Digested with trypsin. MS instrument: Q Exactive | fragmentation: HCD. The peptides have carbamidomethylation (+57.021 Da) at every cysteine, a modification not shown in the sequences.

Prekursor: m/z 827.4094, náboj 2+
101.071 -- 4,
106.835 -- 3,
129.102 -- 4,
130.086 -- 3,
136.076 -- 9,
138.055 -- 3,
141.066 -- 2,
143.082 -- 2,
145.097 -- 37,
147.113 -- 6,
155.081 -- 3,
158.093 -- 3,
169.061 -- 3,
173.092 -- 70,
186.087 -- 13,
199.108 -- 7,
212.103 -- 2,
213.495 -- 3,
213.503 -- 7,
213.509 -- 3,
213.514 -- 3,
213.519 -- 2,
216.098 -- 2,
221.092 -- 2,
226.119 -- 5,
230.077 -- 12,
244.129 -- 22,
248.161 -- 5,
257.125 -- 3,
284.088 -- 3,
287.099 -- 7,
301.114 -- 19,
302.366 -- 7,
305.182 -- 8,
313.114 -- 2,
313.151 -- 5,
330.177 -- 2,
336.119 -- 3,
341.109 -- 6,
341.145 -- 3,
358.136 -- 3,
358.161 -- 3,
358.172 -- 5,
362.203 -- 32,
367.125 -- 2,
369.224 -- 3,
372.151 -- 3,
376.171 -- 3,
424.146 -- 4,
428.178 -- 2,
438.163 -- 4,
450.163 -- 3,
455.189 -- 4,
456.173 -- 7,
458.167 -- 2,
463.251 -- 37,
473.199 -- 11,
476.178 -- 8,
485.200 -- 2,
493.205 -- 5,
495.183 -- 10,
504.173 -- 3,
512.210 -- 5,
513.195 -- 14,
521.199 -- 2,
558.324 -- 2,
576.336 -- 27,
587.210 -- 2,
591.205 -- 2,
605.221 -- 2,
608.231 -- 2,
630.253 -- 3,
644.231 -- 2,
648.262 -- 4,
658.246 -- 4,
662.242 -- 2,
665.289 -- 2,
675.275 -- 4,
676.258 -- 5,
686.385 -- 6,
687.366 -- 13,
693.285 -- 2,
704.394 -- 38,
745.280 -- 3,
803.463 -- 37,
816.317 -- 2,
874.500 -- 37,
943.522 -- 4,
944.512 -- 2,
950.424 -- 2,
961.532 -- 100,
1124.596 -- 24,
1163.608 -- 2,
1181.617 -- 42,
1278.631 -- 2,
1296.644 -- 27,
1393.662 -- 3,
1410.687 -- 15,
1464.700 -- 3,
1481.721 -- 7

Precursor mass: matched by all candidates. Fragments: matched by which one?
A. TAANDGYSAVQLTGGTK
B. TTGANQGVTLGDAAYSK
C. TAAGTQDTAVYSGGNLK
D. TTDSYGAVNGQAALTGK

TAANDGYSAVQLTGGTK, choice A.

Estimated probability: 0.99
Peak annotations: immonium Q 101.071 | y1-H2O 129.102 | y1-NH3 130.086 | immonium Y 136.076 | int(AA) 143.082 | a2 145.097 | y1 147.113 | b2-H2O 155.081 | int(AN-CO) 158.093 | b2 173.092 | int(AN) 186.087 | int(TGG) 216.098 | int(GY) 221.092 | b3-H2O 226.119 | int(ND) 230.077 | b3 244.129 | y2 248.161 | int(AAN) 257.125 | int(NDG) 287.099 | int(AND) 301.114 | y3 305.182 | a4 330.177 | int(DGY) 336.119 | b4-NH3 341.145 | int(ANDG) 358.136 | b4 358.172 | y4 362.203 | int(AAND) 372.151 | int(NDGY) 450.163 | b5-H2O 455.189 | b5-NH3 456.173 | y5 463.251 | b5 473.199 | b6-H2O 512.210 | b6-NH3 513.195 | y6-H2O 558.324 | y6 576.336 | a7 665.289 | b7-H2O 675.275 | b7-NH3 676.258 | y7-H2O 686.385 | y7-NH3 687.366 | b7 693.285 | y7 704.394 | y8 803.463 | y9 874.500 | y10-H2O 943.522 | y10-NH3 944.512 | b10 950.424 | y10 961.532 | y11 1124.596 | y12-H2O 1163.608 | y12 1181.617 | y13-H2O 1278.631 | y13 1296.644 | y14-NH3 1393.662 | y14 1410.687 | y15-NH3 1464.700 | y15 1481.721